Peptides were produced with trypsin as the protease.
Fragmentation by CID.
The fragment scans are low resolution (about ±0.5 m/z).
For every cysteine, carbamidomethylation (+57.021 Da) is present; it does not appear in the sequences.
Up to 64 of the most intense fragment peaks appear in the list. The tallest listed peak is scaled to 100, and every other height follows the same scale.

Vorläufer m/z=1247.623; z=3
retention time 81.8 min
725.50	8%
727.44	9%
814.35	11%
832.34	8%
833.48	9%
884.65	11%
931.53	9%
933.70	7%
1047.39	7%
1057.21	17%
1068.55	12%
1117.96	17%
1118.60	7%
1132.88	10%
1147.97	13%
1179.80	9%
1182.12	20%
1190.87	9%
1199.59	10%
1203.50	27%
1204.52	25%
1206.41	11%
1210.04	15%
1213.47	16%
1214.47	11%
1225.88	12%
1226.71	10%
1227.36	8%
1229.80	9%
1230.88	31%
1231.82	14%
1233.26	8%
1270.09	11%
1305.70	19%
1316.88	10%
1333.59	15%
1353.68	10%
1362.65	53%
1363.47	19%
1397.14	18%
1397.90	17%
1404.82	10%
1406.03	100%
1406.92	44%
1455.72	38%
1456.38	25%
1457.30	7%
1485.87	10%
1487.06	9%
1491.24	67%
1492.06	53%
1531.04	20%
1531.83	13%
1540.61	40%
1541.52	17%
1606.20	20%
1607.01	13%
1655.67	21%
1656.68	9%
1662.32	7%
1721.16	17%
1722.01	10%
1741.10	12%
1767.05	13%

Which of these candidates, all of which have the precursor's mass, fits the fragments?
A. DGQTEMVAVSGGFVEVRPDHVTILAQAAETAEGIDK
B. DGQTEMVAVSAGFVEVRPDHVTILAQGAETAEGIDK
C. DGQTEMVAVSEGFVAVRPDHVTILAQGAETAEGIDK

DGQTEMVAVSGGFVEVRPDHVTILAQAAETAEGIDK (A).

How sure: 0.99
Ions assigned: {"b8-H2O": 814.35, "b8": 832.34, "b9": 931.53, "y9": 933.70, "y20++": 1068.55, "y21++": 1117.96, "y22++": 1182.12, "y12": 1203.50, "y12 M+1": 1204.52, "b23++": 1213.47, "b24++": 1270.09, "y13": 1316.88, "y25++": 1333.59, "y26++": 1362.65, "b27++": 1404.82, "y27++": 1406.03, "y28++": 1455.72, "y29++": 1491.24, "y30++": 1540.61, "y31++": 1606.20, "b32++": 1655.67, "y32-NH3++": 1662.32, "y33++": 1721.16, "y17": 1767.05}